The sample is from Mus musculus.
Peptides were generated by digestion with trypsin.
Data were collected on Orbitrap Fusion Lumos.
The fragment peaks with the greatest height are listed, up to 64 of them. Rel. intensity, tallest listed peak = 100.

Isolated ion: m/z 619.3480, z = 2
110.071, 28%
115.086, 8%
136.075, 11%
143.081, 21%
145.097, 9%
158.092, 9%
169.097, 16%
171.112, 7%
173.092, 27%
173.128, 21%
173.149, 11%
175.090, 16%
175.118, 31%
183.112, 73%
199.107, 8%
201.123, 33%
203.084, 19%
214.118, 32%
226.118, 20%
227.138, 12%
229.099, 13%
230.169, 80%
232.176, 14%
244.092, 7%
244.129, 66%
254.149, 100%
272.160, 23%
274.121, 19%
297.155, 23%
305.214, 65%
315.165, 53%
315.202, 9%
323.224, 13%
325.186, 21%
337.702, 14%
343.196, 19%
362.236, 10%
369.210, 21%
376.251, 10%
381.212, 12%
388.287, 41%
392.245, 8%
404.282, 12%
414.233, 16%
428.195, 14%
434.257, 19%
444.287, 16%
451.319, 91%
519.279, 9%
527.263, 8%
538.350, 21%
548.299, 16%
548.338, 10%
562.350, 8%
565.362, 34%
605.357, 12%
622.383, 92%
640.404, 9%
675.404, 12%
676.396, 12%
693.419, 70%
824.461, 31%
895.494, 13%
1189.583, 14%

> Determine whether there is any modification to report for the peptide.
Yes. Modification entry: a TMTpro tag on K10.

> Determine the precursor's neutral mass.
1236.681 Da, which is the difference m/z − 1.00728 multiplied by 2.

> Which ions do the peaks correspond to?
115.086: int(AA-CO)
143.081: int(AA)
145.097: int(TA-CO)
173.092: int(TA)
173.128: a2+
175.090: int(AM-CO)
183.112: b2-H2O+
201.123: b2+
203.084: int(AM)
214.118: int(AAA)
226.118: int(TAA-H2O)
244.129: int(TAA)
254.149: b3-H2O+
272.160: b3+
274.121: int(AAM)
305.214: whole tag
315.165: int(TAAA)
315.202: a4+
325.186: b4-H2O+
343.196: b4+
414.233: b5+
451.319: y1+
527.263: b6-H2O+
548.338: y2-NH3+
565.362: y2+
605.357: y3-NH3+
622.383: y3+
676.396: y4-NH3+
693.419: y4+
824.461: y5+
895.494: y6+

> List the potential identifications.
VTAAAMAGNK(+304.21) (99%)

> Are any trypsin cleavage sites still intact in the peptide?
None present.